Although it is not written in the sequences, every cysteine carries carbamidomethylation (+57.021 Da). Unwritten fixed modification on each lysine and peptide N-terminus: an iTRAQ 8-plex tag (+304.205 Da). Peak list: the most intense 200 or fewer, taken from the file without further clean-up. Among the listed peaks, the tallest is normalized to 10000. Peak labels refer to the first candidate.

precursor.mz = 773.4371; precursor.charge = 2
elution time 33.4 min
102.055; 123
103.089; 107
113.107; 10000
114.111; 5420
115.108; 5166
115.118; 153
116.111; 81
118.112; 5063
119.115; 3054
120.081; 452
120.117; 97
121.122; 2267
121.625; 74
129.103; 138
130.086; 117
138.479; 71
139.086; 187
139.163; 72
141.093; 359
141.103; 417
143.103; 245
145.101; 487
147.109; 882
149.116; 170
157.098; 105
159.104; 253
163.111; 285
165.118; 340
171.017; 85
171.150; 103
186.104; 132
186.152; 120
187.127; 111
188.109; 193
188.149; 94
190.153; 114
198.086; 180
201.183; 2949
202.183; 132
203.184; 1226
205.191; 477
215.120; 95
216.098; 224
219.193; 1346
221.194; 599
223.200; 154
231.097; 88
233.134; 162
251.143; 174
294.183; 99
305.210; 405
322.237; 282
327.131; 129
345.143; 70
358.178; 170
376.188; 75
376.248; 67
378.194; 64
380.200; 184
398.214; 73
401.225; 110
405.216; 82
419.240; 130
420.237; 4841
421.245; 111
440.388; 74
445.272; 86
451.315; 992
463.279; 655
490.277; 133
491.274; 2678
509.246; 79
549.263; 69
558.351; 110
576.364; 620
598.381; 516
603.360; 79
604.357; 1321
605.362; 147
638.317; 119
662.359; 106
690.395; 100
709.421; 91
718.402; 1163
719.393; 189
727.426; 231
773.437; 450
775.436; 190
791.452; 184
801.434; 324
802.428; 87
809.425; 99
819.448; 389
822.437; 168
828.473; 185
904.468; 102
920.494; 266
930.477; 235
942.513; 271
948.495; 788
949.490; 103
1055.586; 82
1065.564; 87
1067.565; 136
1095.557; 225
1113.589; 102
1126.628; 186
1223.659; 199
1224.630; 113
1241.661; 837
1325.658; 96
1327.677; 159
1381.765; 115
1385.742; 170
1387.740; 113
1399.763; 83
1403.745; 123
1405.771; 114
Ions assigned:
m/z 451.315: y1 +K
m/z 598.381: y2 +F
m/z 727.426: y3 +E
m/z 828.473: y4 +T
m/z 942.513: y5 +N
m/z 1126.628: y7 +AI
m/z 420.237: b1 +D
m/z 491.274: b2 +A
m/z 604.357: b3 +I
m/z 718.402: b4 +N
m/z 819.448: b5 +T
m/z 948.495: b6 +E
m/z 1095.557: b7 +F
m/z 709.421: y3-H2O
m/z 801.434: b5-H2O
m/z 930.477: b6-H2O
m/z 463.279: a2
m/z 576.364: a3
m/z 791.452: a5
m/z 920.494: a6
m/z 1067.565: a7
m/z 773.437: prec^2
m/z 198.086: int NT-H2O
m/z 216.098: int NT
m/z 231.097: int TE
m/z 102.055: imm(E)
m/z 305.210: cleaved tag
m/z 113.107: reporter
m/z 114.111: reporter
m/z 115.108: reporter
m/z 115.118: reporter
m/z 116.111: reporter
m/z 118.112: reporter
m/z 119.115: reporter
m/z 120.117: reporter
m/z 121.122: reporter
m/z 605.362: b3 iso1
m/z 949.490: b6 iso1
Possible peptides:
* DAINTEFK - 0.99
PTMs: only the fixed ones
Chemical formula: C55[13C]14H112N16[15N]2O21
Calculated monoisotopic mass: 1544.8660 Da
Precursor mass error: -4.1 ppm
Share of listed intensity explained: 72%
Protein: Vimentin (VIM, A0A8C2RW95)
Protein's organism: Capra hircus
Precursor neutral mass: 1544.860 Da

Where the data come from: Species: Capra hircus. Sample conditions: strain: Anhui white goat; material: ovary; itraq mix: prepubertal and pubertal ovaries. Digestion protease: trypsin. Instrument used: Q Exactive HF.